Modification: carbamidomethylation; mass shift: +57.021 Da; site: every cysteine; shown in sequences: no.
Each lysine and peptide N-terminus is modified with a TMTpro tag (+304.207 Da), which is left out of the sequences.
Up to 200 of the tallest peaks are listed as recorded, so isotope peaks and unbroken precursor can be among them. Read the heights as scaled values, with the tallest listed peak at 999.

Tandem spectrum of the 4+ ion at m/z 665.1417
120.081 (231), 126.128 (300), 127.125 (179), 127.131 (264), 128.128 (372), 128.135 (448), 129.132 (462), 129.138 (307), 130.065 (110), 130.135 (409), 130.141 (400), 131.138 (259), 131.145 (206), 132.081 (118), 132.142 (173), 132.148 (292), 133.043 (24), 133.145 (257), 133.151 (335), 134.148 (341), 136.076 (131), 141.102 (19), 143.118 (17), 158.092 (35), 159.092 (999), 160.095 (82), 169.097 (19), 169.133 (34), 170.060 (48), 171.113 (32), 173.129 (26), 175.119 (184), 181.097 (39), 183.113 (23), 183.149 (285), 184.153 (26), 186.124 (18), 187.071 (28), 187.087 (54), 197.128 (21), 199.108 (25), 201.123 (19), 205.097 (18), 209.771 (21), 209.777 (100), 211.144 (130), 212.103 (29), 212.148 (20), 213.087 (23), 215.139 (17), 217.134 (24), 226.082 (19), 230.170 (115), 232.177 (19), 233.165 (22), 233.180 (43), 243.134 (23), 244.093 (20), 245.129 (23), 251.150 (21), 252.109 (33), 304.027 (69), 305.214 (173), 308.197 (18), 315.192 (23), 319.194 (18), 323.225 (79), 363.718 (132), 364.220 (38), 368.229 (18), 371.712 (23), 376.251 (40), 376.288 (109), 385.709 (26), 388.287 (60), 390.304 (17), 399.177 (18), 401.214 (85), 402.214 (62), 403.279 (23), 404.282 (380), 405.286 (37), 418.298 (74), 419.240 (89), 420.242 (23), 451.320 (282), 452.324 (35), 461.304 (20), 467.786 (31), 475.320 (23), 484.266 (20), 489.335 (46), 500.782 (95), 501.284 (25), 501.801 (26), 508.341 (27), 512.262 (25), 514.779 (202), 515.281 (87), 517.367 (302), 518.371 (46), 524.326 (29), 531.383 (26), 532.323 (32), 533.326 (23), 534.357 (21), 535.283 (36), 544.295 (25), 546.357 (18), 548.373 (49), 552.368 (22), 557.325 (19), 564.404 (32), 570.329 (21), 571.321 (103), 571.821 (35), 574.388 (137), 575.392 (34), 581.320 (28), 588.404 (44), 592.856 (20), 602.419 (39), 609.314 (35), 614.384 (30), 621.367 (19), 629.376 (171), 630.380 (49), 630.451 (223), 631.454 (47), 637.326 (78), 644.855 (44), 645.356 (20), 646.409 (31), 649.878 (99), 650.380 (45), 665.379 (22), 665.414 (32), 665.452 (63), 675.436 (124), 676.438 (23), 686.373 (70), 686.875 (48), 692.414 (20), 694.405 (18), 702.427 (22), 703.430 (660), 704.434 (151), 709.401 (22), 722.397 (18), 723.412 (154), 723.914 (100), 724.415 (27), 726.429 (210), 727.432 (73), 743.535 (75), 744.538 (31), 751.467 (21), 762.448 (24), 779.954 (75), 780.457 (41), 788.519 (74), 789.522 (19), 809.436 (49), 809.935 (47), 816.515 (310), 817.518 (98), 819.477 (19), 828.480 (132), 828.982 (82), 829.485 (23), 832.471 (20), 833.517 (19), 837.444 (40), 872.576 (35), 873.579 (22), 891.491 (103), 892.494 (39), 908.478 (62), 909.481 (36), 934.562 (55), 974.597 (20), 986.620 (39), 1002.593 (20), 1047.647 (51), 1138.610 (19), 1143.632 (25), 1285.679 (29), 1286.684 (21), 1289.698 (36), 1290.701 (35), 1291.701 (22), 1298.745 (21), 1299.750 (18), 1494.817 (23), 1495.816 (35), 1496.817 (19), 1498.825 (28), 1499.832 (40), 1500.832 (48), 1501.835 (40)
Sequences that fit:
1) VLGELWPLFGGHLTKPER, probability 99%
Chemical formula: C113[13C]14H199N27[15N]4O30
Precursor mass error: +1.0 ppm
Bond coverage: 16 of 17
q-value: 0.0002
Protein match: ATP-binding cassette sub-family D member 3 (Abcd3, P16970)
Position in protein: 485-502
Organism: Rattus norvegicus
Precursor neutral mass: 2656.538 Da
Residues whose order the peaks leave open: P16-E17
Interpreted peaks:
m/z 120.081: immonium F
m/z 126.128: reporter ion
m/z 127.125: reporter ion
m/z 127.131: reporter ion
m/z 128.128: reporter ion
m/z 128.135: reporter ion
m/z 129.132: reporter ion
m/z 129.138: reporter ion
m/z 130.135: reporter ion
m/z 130.141: reporter ion
m/z 131.138: reporter ion
m/z 131.145: reporter ion
m/z 132.142: reporter ion
m/z 132.148: reporter ion
m/z 133.145: reporter ion
m/z 133.151: reporter ion
m/z 134.148: reporter ion
m/z 143.118: LG-CO internal
m/z 158.092: y1-NH3
m/z 159.092: immonium W
m/z 160.095: immonium W 13C
m/z 171.113: LG internal
m/z 175.119: y1
m/z 183.149: PL-CO internal
m/z 184.153: PL-CO internal 13C
m/z 187.071: GE internal
m/z 197.128: LT-H2O internal
m/z 205.097: FG internal
m/z 211.144: PL internal
m/z 212.148: PL internal 13C
m/z 215.139: LT internal
m/z 243.134: EL internal
m/z 251.150: HL internal
m/z 252.109: GGH internal
m/z 305.214: cleaved tag
m/z 376.288: a1
m/z 399.177: FGGH internal
m/z 401.214: y3
m/z 404.282: b1
m/z 405.286: b1 13C
m/z 467.786: y5²⁺
m/z 517.367: b2
m/z 518.371: b2 13C
m/z 524.326: y6²⁺
m/z 534.357: TK internal
m/z 544.295: WPLF internal
m/z 574.388: b3
m/z 575.392: b3 13C
m/z 592.856: y7²⁺
m/z 609.314: PLFGGH internal
m/z 621.367: y8²⁺
m/z 649.878: y9²⁺
m/z 650.380: y9²⁺ 13C
m/z 675.436: a4
m/z 676.438: a4 13C
m/z 703.430: b4
m/z 704.434: b4 13C
m/z 723.412: y10²⁺
m/z 723.914: y10²⁺ 13C
m/z 724.415: y10²⁺ 13C2
m/z 779.954: y11²⁺
m/z 780.457: y11²⁺ 13C
m/z 788.519: a5
m/z 789.522: a5 13C
m/z 816.515: b5
m/z 817.518: b5 13C
m/z 819.477: y12-H2O²⁺
m/z 828.480: y12²⁺
m/z 828.982: y12²⁺ 13C
m/z 829.485: y12²⁺ 13C2
m/z 833.517: y4
m/z 934.562: y5
m/z 974.597: a6
m/z 1002.593: b6
m/z 1047.647: y6
m/z 1298.745: y9
m/z 1299.750: y9 13C

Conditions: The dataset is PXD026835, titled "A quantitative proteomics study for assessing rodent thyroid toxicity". Taxon: Rattus norvegicus. Sample details: strain: Wistar (RjHan:WI), male; material: liver; fraction: 1. Enzyme: trypsin. The measurements used Q Exactive HF as the mass spectrometer and HCD for fragmentation.